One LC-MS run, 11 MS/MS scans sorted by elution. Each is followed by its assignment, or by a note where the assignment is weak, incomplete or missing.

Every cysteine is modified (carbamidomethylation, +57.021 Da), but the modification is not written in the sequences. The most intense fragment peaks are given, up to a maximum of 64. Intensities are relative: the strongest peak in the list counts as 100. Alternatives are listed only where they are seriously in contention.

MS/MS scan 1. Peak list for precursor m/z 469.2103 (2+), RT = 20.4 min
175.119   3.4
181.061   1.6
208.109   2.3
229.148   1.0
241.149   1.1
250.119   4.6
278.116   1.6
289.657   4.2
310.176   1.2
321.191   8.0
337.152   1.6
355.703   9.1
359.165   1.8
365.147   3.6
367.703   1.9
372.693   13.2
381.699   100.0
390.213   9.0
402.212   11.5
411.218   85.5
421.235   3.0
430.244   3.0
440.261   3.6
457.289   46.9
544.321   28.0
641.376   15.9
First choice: (ac)-SS(ph)PSPGKR (confidence 95%)
Precursor mass error: -0.6 ppm | Share of listed intensity explained: 32% | Bonds covered: 4 of 7 | From protein: Ubiquitin-conjugating enzyme E2 H (Ube2h, P62257) | Position in protein: 2-9
Ions assigned: y1 +R = 175.12, y4 +PGK = 457.29, y4^2 = 229.15, y5 +S = 544.32, y6 +P = 641.38, y6^2 = 321.19, y4-NH3 = 440.26, y7-H3PO4^2 = 355.70

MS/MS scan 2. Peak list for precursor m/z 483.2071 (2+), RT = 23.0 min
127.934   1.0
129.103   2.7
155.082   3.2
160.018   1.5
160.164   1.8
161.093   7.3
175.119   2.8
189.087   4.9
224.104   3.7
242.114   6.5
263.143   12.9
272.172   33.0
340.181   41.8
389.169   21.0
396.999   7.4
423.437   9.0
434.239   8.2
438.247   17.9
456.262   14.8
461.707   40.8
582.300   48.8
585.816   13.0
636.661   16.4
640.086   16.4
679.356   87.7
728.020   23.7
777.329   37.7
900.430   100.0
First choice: TSPGS(ph)PSPR (confidence 85%); TSPGSPS(ph)PR (confidence 10%)
Same sequence; the site is what is uncertain.
Precursor mass error: -1.9 ppm | Share of listed intensity explained: 59% | Bonds covered: 4 of 8 | From protein: LIM domain only 7 (Lmo7, A0AAQ4VMW3) | Position in protein: 1612-1620
Ions assigned, taking the likeliest candidate: y1 +R = 175.12, y2 +P = 272.17, y4 +PS = 456.26, y7 +PGS(ph) = 777.33, y7^2 = 389.17, b2 +TS = 189.09, y4-H2O = 438.25, y5-H3PO4^2 = 263.14, y6-H3PO4 = 582.30, y7-H3PO4 = 679.36, y7-H3PO4^2 = 340.18, a2 = 161.09, internal PG = 155.08, internal SPG-H2O = 224.10, internal SPG = 242.11

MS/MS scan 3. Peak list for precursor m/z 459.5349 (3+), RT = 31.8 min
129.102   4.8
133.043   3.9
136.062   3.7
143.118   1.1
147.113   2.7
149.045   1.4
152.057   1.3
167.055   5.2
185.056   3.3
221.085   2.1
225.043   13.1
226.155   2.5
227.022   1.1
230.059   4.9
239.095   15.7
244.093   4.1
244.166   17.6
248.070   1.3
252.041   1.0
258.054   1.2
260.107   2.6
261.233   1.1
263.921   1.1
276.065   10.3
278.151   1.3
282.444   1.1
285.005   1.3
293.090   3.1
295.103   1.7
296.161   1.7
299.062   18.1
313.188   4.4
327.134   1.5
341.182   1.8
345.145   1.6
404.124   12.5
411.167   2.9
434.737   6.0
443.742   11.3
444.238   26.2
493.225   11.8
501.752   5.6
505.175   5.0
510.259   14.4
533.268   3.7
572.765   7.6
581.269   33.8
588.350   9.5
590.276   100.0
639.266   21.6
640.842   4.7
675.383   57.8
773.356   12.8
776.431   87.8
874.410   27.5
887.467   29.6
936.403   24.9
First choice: VCDQTSKFS(ph)PK (confidence 99%)
Precursor mass error: -1.0 ppm | Share of listed intensity explained: 63% | Bonds covered: 7 of 10 | From protein: Transcriptional regulator ATRX (Atrx, Q61687) | Position in protein: 307-317
Ions assigned: y1 +K = 147.11, y2 +P = 244.17, y3 +S(ph) = 411.17, y6 +SKF = 773.36, y7 +T = 874.41, y10^2 +CDQ = 639.27, b2 +VC = 260.11, y1-H2O = 129.10, y2-H2O = 226.16, y3-H3PO4 = 313.19, y5-H3PO4 = 588.35, y6-H3PO4 = 675.38, y7-H3PO4 = 776.43, y8-NH3^2 = 493.23, y9-H3PO4^2 = 510.26, y10-H3PO4^2 = 590.28, internal DQ = 244.09, internal CD-CO = 248.07, internal CD = 276.07, internal CDQ = 404.12, internal CDQT = 505.18, imm. C(cam) = 133.04

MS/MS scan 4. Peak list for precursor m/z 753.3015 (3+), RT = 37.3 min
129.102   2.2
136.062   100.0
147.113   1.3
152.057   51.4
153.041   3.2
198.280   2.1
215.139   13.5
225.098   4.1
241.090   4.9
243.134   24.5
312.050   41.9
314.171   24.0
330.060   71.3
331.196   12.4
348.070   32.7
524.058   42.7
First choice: LEAVSHTSDMHCGYGDS(ph)PSK (confidence 45%)
Ions assigned: y1 +K = 147.11, y3 +PS = 331.20, b2 +LE = 243.13, b3 +A = 314.17, y1-H2O = 129.10, y4-NH3^2 = 241.09, a2 = 215.14

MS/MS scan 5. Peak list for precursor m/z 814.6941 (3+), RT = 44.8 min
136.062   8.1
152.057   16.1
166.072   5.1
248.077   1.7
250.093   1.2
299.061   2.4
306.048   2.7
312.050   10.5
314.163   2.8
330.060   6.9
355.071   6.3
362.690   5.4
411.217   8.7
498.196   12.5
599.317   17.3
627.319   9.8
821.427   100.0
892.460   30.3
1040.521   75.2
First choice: GGS(ph)EGQPEGSVASNNVAPPPPGGSGR (confidence 40%); GGSEGQPEGSVAS(ph)NNVAPPPPGGSGR (confidence 10%); GGSEGQPEGS(ph)VASNNVAPPPPGGSGR (confidence 10%)
Same sequence; the site is what is uncertain.
Ions assigned, taking the likeliest candidate: y7 = 627.32, y7^2 = 314.16, y8^2 +P = 362.69, y9 +P = 821.43, y9^2 = 411.22, y10 +A = 892.46, b6-H3PO4 = 498.20

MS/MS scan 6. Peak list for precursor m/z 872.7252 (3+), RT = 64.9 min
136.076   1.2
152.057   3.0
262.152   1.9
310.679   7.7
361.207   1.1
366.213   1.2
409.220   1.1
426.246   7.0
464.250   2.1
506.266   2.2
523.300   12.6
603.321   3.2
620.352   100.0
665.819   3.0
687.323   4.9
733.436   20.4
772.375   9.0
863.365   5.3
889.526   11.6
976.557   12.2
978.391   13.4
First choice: LAASYSS(ph)DSENQGSYSGVIPPPPGR (confidence 20%); LAASYSSDS(ph)ENQGSYSGVIPPPPGR (confidence 20%); LAASYSSDSENQGS(ph)YSGVIPPPPGR (confidence 20%); LAASYS(ph)SDSENQGSYSGVIPPPPGR (confidence 20%)
Same sequence; the site is what is uncertain.
Ions assigned, taking the likeliest candidate: y4 = 426.25, y5 +P = 523.30, y5^2 = 262.15, y6 +P = 620.35, y6^2 = 310.68, y7 +I = 733.44, y9 +GV = 889.53, y10 +S = 976.56, b5 = 506.27, y4-NH3 = 409.22, y6-NH3 = 603.32, imm. Y = 136.08

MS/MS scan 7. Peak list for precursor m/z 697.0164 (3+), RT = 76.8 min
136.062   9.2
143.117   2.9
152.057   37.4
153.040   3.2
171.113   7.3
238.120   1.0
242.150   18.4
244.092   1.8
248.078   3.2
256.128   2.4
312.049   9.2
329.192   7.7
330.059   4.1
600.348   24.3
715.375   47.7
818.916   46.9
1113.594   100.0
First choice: GLALPASAQS(ph)PSTLDSALGPR (confidence 70%); GLALPAS(ph)AQSPSTLDSALGPR (confidence 15%)
Same sequence; the site is what is uncertain.
From protein: Centrosomal protein of 131 kDa (Cep131, Q62036) | Position in protein: 135-155
Ions assigned, taking the likeliest candidate: y3 +GPR = 329.19, y6 +SAL = 600.35, y7 +D = 715.38, y11 = 1113.59, b2 +GL = 171.11, b3 +A = 242.15, y17-H3PO4^2 = 818.92, a2 = 143.12, internal PAS-H2O = 238.12, internal PAS = 256.13

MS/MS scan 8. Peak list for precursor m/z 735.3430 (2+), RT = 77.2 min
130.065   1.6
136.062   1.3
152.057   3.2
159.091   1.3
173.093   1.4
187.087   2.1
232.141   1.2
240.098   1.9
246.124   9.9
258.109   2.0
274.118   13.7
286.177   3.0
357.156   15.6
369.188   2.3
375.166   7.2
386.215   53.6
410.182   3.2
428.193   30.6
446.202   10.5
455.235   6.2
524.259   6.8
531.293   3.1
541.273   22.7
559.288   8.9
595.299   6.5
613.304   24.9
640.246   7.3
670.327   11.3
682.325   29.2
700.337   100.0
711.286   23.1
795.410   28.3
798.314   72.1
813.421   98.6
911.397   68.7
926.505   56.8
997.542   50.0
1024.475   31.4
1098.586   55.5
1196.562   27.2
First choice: SWTALLSASS(ph)PGGR (confidence 98%)
Precursor mass error: +0.2 ppm | Share of listed intensity explained: 89% | Bonds covered: 9 of 13 | From protein: Protein FAM53B (Fam53b, Q8BGR5) | Position in protein: 335-348
Ions assigned: y2 +GR = 232.14, y4 +PG = 386.22, y6 +SS(ph) = 640.25, y7 +A = 711.29, y8 +S = 798.31, y9 +L = 911.40, y10 +L = 1024.48, y12 +TA = 1196.56, b2 +SW = 274.12, b3 +T = 375.17, b4 +A = 446.20, b5 +L = 559.29, y4-NH3 = 369.19, y5-H3PO4 = 455.24, y7-H3PO4 = 613.30, y8-H3PO4 = 700.34, y9-H3PO4 = 813.42, y10-H3PO4 = 926.51, y11-H3PO4 = 997.54, y12-H3PO4 = 1098.59, b3-H2O = 357.16, b4-H2O = 428.19, b5-H2O = 541.27, a2 = 246.12, a5 = 531.29, internal TA = 173.09, internal TAL = 286.18, imm. W = 159.09

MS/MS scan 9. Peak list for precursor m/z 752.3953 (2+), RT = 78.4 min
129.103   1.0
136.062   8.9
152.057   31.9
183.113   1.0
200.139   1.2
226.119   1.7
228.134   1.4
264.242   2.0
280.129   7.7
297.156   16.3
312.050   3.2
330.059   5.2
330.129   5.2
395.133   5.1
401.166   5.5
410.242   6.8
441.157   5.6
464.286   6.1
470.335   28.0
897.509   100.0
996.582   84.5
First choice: S(ph)LNLVDSPQPLLK (confidence 90%)
Precursor mass error: +1.0 ppm | Share of listed intensity explained: 75% | Bonds covered: 4 of 12 | From protein: Phosphorylase b kinase regulatory subunit alpha, liver isoform (Phka2, Q8BWJ3) | Position in protein: 729-741
Ions assigned: y4 = 470.34, y8 = 897.51, y9 +V = 996.58, b3 +S(ph)LN = 395.13, y1-H2O = 129.10, b2-H3PO4 = 183.11, b3-H3PO4 = 297.16, b4-H3PO4 = 410.24, internal LN-CO = 200.14, internal PQ = 226.12, internal LN = 228.13

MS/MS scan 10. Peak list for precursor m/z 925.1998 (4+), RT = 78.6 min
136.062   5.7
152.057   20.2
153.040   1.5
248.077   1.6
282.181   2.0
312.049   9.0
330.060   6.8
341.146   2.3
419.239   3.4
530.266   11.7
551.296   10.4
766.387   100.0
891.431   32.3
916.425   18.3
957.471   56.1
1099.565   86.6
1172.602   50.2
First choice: AQHTLPQDPAIVQSSLGSASAS(ph)PFQPHVPYSPFR (confidence 40%); AQHTLPQDPAIVQSSLGS(ph)ASASPFQPHVPYSPFR (confidence 10%); AQHTLPQDPAIVQSSLGSAS(ph)ASPFQPHVPYSPFR (confidence 10%)
Same sequence; the site is what is uncertain.
Ions assigned, taking the likeliest candidate: y3 +PFR = 419.24, y6 +PYS = 766.39, y9 +PHV = 1099.57, b5 = 551.30, b8 +PQD = 891.43, b10^2 +PA = 530.27, b11 +I = 1172.60, y18-H3PO4^2 = 957.47, internal PAI = 282.18, internal PQD = 341.15

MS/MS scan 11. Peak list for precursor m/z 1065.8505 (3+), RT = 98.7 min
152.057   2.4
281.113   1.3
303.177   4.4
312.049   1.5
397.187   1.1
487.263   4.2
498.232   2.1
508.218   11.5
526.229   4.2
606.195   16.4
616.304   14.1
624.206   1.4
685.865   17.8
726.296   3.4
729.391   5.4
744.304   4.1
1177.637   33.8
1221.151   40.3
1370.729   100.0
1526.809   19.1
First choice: (pyro)-QFS(ph)PTMSPTLSSITQGVPLDTSKLPTDQR (confidence 85%)
Precursor mass error: +2.8 ppm | Share of listed intensity explained: 91% | Bonds covered: 8 of 28 | From protein: CREB-regulated transcription coactivator 2 (Crtc2, Q3U182) | Position in protein: 455-483
Ions assigned: y2 +QR = 303.18, y5 +PTD = 616.30, y6 +L = 729.39, y12 = 1370.73, y12^2 = 685.87, y14 +GV = 1526.81, y22^2 = 1177.64, y23^2 +S = 1221.15, b5 = 624.21, b5-H3PO4 = 526.23, b5-H2O = 606.20, b7-H3PO4 = 744.30

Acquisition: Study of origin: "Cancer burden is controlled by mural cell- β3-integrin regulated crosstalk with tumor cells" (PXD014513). Species sampled: Mus musculus. The study asks how beta3-integrin on mural cells (pericytes) controls paracrine crosstalk with tumor cells. Phosphoproteomes were compared between wild-type and beta3-integrin-null pericytes, and between B16F0 melanoma cells treated for 24 hours with conditioned medium from wild-type or beta3-integrin-null pericytes. Lysis in 8 M urea, dilution to 2 M with HEPES, trypsin digestion, Oasis-HLB desalting, TiO2 phosphopeptide enrichment; LC-MS/MS on Q Exactive Plus. The sample: extract: TiO2 phosphopeptide enrichment. Protein cleavage by trypsin. The measurements were made on Q Exactive Plus.